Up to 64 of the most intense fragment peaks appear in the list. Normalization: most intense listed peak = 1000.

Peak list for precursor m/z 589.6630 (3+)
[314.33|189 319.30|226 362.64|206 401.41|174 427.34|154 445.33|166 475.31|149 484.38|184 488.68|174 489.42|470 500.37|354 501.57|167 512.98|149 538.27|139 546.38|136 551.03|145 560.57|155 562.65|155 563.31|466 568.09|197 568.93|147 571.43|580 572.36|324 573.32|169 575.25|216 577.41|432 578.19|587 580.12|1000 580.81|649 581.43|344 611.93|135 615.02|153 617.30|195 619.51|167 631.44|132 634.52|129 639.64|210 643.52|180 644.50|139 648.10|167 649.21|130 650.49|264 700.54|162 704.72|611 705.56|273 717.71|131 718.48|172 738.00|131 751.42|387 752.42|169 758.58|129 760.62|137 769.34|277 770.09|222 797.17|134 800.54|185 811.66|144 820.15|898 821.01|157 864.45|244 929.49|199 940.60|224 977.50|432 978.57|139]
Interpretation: KTELQQVTDSHVLIR 99%
Elemental formula: C76H131N23O25 | Precursor mass error: -0.8 ppm | Intensity explained: 17% | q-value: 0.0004 | Protein's organism: Magallana gigas | Neutral mass: 1765.967 Da | Order not fixed by the main ion series: L4-V7, T8-H11
Ion assignments: y14++ = 820.15; y12++ = 704.72; y4 = 500.37; y13++ = 769.34; y8 = 940.60; y3 = 401.41; b14++ = 797.17; b11++ = 634.52

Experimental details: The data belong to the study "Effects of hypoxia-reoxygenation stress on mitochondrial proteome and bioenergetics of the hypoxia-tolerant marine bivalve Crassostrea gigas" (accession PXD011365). Sample species: Magallana gigas. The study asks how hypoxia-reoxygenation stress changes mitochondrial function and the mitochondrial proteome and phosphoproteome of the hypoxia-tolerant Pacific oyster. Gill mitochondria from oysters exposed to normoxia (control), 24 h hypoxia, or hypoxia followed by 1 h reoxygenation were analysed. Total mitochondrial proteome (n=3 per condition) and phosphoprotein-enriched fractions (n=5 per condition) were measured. The protease used was trypsin. Expect fragment mass errors of up to 0.5 m/z.